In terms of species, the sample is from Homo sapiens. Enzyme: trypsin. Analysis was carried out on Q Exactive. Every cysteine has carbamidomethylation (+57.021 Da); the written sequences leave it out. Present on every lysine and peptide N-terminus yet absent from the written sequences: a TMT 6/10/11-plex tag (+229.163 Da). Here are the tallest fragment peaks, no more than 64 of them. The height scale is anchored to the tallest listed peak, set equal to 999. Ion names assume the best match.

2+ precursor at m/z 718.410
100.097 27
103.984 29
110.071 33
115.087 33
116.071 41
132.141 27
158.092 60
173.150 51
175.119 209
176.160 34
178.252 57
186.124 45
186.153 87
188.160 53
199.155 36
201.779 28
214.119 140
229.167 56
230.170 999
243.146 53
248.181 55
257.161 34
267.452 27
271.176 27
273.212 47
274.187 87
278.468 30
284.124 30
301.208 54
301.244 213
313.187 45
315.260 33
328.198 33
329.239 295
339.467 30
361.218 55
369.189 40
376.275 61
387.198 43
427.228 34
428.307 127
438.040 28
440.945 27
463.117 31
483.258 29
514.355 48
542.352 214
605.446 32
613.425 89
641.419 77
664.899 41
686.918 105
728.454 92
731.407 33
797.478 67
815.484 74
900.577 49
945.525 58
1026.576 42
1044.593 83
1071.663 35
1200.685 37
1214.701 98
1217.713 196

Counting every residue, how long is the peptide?
It has 11 residues.

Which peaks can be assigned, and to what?
175.119 y1 +R | 274.187 y2 +V | 361.218 y3 +S | 329.239 b1 +V | 428.307 b2 +V | 542.352 b3 +N | 641.419 b4 +V | 728.454 b5 +S | 815.484 b6 +S | 158.092 y1-NH3 | 257.161 y2-NH3 | 731.407 y7-CH4SO | 797.478 b6-H2O | 301.244 a1 | 514.355 a3 | 613.425 a4 | 313.187 internal VNV | 230.170 whole tag

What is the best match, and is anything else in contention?
1. VVNVSSIM[+15.9949]SVR | very strong